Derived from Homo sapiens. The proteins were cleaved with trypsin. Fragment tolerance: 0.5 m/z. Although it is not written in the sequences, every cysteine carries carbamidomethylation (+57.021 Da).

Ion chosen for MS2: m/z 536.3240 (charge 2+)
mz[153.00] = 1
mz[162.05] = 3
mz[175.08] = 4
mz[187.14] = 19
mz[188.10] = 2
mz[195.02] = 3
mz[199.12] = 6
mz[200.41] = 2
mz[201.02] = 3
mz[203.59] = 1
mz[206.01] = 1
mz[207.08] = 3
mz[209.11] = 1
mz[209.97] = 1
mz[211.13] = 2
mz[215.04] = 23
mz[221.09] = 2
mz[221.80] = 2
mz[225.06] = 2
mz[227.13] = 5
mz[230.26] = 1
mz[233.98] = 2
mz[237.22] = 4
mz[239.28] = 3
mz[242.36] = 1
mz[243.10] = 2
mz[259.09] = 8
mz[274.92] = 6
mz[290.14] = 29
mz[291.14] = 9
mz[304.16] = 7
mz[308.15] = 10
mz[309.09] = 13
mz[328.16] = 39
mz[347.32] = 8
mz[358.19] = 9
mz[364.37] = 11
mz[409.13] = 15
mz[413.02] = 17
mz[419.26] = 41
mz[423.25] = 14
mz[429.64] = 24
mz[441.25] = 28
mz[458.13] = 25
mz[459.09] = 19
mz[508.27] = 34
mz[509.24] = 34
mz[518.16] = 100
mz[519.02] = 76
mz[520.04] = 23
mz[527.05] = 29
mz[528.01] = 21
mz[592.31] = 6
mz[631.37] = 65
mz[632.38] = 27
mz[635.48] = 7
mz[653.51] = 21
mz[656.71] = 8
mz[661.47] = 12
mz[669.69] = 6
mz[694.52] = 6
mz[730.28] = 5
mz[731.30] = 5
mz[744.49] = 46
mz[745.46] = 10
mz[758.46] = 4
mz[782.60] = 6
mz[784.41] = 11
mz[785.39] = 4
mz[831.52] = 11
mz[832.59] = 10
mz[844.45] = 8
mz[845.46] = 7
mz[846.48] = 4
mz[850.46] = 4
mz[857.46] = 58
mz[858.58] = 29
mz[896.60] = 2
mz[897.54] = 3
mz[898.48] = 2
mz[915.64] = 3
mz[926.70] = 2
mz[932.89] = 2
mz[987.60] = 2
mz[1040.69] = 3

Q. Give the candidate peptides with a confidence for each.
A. TLLLVLEDR (high)

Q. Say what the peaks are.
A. 175.08 is y1; 290.14 is y2; 419.26 is y3; 631.37 is y5; 744.49 is y6; 857.46 is y7; 429.64 is y7++; 215.04 is b2; 328.16 is b3; 441.25 is b4; 653.51 is b6; 782.60 is b7; 897.54 is b8; 423.25 is b4-H2O; 635.48 is b6-H2O; 187.14 is a2; 632.38 is y5 M+1; 745.46 is y6 M+1; 858.58 is y7 M+1

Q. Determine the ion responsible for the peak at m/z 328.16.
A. The ion b3 accounts for m/z 328.16: the first 3 residues (TLL), charge 1+.

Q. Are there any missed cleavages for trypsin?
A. Zero missed sites.

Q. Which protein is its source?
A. Nuclear receptor-binding protein 2 (NRBP2, Q9NSY0), residues 441 to 449.